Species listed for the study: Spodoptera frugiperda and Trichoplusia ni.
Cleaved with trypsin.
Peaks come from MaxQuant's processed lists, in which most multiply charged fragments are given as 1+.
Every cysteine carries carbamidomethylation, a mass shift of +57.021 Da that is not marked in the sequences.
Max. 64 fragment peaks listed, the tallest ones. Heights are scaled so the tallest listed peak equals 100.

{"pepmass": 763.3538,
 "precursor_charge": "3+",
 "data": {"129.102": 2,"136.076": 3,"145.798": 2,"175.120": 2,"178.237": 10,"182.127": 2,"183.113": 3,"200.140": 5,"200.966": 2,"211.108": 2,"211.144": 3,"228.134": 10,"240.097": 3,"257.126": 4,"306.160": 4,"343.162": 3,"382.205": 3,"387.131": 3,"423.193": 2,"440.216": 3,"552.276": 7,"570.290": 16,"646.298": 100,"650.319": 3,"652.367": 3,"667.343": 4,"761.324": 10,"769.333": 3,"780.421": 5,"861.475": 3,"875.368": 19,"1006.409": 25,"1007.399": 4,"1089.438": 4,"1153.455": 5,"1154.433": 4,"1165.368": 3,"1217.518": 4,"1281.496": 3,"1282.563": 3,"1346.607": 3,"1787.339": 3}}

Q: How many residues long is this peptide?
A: Its length is 19 residues.

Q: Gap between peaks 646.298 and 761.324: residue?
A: The residue mass of aspartate (D) is 115.027, which matches the gap of 115.026.

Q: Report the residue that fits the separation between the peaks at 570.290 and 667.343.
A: The two peaks differ by 97.053; this matches proline (P), residue mass 97.053.

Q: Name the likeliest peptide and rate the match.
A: QVLDNPLVQQM(+15.99)MNDPENMR (confidence 95%)

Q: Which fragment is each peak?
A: 175.120 is y1, 200.140 is a2, 211.108 is b2-NH3, 211.144 is PL internal, 228.134 is b2, 257.126 is QQ internal, 306.160 is y2, 343.162 is LDN internal, 440.216 is LDNP internal, 552.276 is b5-H2O, 570.290 is b5, 646.298 is y5, 650.319 is b6-NH3, 667.343 is b6, 761.324 is y6, 780.421 is b7, 861.475 is b8-H2O, 875.368 is y7, 1006.409 is y8, 1153.455 is y9, 1281.496 is y10

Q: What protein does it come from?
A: Ubiquilin-4 (LOC118273975, A0A9R0DBW1, Spodoptera frugiperda), residues 145 to 163 (not unique: other genes encoding it, 2).

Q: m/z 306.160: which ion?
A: At m/z 306.160: y2, corresponding to the last 2 residues (MR), charge 1+.

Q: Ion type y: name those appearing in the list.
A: y1, y2, y5, y6, y7, y8, y9 and y10.

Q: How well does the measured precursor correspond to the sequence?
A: Referenced to the computed m/z of 763.3538, the error is 0.0 ppm.